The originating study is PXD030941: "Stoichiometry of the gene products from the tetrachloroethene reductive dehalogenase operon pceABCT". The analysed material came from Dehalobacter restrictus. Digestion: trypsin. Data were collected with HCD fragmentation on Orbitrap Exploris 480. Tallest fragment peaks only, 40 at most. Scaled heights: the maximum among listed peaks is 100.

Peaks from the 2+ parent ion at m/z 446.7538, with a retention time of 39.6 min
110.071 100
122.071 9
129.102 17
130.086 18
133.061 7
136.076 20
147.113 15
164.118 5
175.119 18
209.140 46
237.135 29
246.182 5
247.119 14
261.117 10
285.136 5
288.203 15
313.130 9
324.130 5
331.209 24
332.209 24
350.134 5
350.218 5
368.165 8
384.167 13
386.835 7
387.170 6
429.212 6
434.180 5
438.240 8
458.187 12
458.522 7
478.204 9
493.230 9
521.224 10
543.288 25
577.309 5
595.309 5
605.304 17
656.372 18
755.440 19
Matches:
- RGYVEIR (prob. 0.75)
Observed mass: 891.493 Da
Ion assignments: Y immonium = 136.076, y(1) = 175.119, y(2) = 288.203, parent-NH3^2 = 438.240, a(5) = 577.309, b(5) = 605.304